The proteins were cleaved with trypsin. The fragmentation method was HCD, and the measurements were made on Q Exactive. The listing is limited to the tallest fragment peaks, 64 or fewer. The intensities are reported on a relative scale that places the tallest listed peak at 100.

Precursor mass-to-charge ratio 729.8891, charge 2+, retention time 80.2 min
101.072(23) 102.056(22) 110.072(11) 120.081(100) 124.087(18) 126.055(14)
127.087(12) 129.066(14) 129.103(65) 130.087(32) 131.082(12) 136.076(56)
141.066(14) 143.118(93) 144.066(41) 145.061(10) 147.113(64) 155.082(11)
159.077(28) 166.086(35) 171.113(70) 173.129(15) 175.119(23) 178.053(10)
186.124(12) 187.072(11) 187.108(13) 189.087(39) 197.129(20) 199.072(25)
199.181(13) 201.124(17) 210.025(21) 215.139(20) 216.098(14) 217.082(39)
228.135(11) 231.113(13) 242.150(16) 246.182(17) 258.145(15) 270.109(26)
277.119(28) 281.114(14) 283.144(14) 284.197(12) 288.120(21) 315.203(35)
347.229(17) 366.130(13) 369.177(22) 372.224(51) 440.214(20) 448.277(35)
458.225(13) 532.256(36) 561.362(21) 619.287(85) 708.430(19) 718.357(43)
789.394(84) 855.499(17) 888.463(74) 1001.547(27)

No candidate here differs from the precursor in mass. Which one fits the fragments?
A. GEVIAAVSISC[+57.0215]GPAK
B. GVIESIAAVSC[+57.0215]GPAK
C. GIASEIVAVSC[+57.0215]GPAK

The peptide is GIASEIVAVSC[+57.0215]GPAK (C). Tally of matched b and y ions: 6 for A, 7 for B and 12 for C.

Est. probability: 99%
Peaks accounted for: 102.056: immonium E | 127.087: internal GP-CO | 129.103: y1-H2O+ | 130.087: y1-NH3+ | 131.082: internal AS-CO | 141.066: internal AS-H2O | 143.118: a2+ | 147.113: y1+ | 155.082: internal GP | 159.077: internal AS | 171.113: b2+ | 187.108: internal VS | 201.124: y2-NH3+ | 242.150: b3+ | 258.145: internal AVS | 270.109: internal ASE-H2O | 284.197: internal IVA | 288.120: internal ASE | 315.203: y3+ | 372.224: y4+ | 440.214: b5-H2O+ | 458.225: b5+ | 532.256: y5+ | 619.287: y6+ | 718.357: y7+ | 789.394: y8+ | 888.463: y9+ | 1001.547: y10+
Probably co-isolated: DTNGSQFFITTVK (2+, m/z 729.37): 217.082: b2+ | 246.182: y2+ | 347.229: y3+ | 448.277: y4+ | 561.362: y5+ | 708.430: y6+ | 855.499: y7+